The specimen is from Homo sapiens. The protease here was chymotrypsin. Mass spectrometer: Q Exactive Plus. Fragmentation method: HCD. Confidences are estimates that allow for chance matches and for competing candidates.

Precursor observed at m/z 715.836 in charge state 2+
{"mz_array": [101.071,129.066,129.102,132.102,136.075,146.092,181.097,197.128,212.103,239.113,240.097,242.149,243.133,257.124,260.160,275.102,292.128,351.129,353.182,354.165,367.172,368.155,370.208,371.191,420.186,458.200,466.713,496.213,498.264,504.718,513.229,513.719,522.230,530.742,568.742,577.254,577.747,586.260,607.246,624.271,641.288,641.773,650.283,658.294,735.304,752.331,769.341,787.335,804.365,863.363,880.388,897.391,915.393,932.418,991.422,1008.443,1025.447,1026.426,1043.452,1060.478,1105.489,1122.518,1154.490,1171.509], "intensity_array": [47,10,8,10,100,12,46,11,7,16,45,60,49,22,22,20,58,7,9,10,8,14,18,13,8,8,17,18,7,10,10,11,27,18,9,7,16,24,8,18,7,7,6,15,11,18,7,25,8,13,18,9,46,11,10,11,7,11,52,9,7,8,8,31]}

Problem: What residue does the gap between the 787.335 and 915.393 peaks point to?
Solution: They sit 128.058 apart, and that matches glutamine (Q) (residue mass 128.059).

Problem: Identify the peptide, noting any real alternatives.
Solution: YQQTHEQQQQL, 0.99

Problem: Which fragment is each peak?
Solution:
- 101.071: imm. Q
- 132.102: y1
- 136.075: imm. Y
- 239.113: TH internal
- 242.149: y2-H2O
- 243.133: y2-NH3
- 257.124: QQ internal
- 260.160: y2
- 275.102: b2-NH3
- 292.128: b2
- 367.172: QTH internal
- 368.155: THE internal
- 370.208: y3-H2O
- 371.191: y3-NH3
- 420.186: b3
- 458.200: b7++
- 496.213: QTHE internal
- 498.264: y4-H2O
- 513.229: b8-H2O++
- 513.719: b8-NH3++
- 522.230: b8++
- 577.254: b9-H2O++
- 577.747: b9-NH3++
- 586.260: b9++
- 641.288: b10-H2O++
- 641.773: b10-NH3++
- 650.283: b10++
- 658.294: b5
- 787.335: b6
- 897.391: b7-H2O
- 915.393: b7
- 1025.447: b8-H2O
- 1026.426: b8-NH3
- 1043.452: b8
- 1122.518: y9-NH3
- 1154.490: b9-NH3
- 1171.509: b9

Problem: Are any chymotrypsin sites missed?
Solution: 1 missed: after Y1.

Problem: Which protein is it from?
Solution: Microtubule-associated protein 1A (MAP1A, P78559), residues 2768 to 2778.